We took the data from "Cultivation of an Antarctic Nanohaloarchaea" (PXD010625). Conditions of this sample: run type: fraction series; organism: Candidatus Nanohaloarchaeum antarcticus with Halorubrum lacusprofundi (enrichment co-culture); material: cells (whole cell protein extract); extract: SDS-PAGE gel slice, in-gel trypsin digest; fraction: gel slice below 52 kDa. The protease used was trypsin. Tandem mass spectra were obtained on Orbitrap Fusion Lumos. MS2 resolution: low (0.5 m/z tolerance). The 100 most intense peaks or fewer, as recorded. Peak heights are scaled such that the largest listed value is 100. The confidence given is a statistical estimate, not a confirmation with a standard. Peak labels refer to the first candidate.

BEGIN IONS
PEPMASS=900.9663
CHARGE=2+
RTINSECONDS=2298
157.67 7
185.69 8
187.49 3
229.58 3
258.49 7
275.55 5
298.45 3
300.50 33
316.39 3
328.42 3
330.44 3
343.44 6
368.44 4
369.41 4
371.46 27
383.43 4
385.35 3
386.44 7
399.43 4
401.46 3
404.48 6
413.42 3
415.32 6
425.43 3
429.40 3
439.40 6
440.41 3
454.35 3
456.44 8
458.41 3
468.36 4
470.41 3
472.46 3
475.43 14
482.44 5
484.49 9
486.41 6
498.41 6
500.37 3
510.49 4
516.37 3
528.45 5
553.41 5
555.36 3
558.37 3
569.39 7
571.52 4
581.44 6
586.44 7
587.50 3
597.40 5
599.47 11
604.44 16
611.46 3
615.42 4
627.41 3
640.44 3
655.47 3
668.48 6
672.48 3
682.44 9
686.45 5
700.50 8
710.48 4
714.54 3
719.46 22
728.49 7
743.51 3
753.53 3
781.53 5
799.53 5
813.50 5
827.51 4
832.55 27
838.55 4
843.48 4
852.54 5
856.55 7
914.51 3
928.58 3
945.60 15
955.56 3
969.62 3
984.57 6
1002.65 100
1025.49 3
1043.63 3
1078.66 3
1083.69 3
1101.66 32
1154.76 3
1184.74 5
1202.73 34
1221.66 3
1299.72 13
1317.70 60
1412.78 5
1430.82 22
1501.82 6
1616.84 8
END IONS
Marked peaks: 404.48 = y(3) +EQK; 475.43 = y(4) +A; 604.44 = y(5) +E; 719.46 = y(6) +D; 832.55 = y(7) +L; 945.60 = y(8) +L; 1002.65 = y(9) +G; 1101.66 = y(10) +V; 1202.73 = y(11) +T; 1317.70 = y(12) +D; 1430.82 = y(13) +L; 1501.82 = y(14) +A; 1616.84 = y(15) +D; 300.50 = b(3) +ALD; 371.46 = b(4) +A; 484.49 = b(5) +L; 599.47 = b(6) +D; 700.50 = b(7) +T; 799.53 = b(8) +V; 856.55 = b(9) +G; 969.62 = b(10) +L; 386.44 = y(3)-H2O; 458.41 = y(4)-NH3; 586.44 = y(5)-H2O; 928.58 = y(8)-NH3; 984.57 = y(9)-H2O; 1083.69 = y(10)-H2O; 1184.74 = y(11)-H2O; 1299.72 = y(12)-H2O; 1412.78 = y(13)-H2O; 581.44 = b(6)-H2O; 682.44 = b(7)-H2O; 781.53 = b(8)-H2O; 838.55 = b(9)-H2O; 456.44 = a(5); 571.52 = a(6); 672.48 = a(7)
Assignment: ALDALDTVGLLDEAEQK (prob. 0.99)
Modifications: none | Calculated monoisotopic mass: 1799.9153 Da | Error: +1.5 ppm | Explained intensity: 69% | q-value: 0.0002 | Observed mass: 1799.918 Da | Order taken from the database: A1-L2, E15-K17